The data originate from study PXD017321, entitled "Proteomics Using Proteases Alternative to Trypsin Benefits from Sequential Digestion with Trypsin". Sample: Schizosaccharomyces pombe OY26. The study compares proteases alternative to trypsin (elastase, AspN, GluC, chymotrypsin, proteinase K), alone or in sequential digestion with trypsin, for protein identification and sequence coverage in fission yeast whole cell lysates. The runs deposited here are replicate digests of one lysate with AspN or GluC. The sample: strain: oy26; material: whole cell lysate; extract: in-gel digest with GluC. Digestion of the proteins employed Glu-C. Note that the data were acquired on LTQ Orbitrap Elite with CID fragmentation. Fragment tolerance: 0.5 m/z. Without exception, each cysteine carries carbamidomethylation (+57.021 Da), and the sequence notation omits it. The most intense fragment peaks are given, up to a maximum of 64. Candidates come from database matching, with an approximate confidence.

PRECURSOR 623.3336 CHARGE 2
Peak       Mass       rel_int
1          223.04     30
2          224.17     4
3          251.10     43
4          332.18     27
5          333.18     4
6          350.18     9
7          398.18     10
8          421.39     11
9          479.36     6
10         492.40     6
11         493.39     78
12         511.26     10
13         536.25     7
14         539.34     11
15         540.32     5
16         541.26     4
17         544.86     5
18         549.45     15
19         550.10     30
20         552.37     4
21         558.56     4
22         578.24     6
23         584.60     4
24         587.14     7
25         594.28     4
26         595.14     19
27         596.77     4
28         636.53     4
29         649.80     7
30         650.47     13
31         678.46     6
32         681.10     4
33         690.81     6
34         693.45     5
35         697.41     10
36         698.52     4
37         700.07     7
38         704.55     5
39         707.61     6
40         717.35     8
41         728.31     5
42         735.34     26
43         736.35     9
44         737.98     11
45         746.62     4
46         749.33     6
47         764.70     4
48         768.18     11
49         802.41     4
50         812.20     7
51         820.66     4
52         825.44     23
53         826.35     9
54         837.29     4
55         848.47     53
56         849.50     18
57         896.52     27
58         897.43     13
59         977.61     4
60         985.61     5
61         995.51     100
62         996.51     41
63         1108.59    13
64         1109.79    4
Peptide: HIVAGAGELHLE (confidence 99%)
Formula: C55H88N16O17
Theoretical neutral mass: 1244.6513 Da
Bonds covered: 9 of 11
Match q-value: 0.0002
Residues whose order the peaks leave open: G5-A6, G7-E8
Fragment annotation: 398.18 -> y3, 511.26 -> y4, 697.41 -> y6, 825.44 -> y8, 896.52 -> y9, 995.51 -> y10, 1108.59 -> y11, 251.10 -> b2, 350.18 -> b3, 421.39 -> b4, 549.45 -> b6, 735.34 -> b8, 848.47 -> b9, 985.61 -> b10, 493.39 -> b10^2, 550.10 -> b11^2, 332.18 -> b3-18, 717.35 -> b8-18, 223.04 -> a2, 698.52 -> y6 13C, 736.35 -> b8 13C, 826.35 -> y8 13C, 849.50 -> b9 13C, 897.43 -> y9 13C, 996.51 -> y10 13C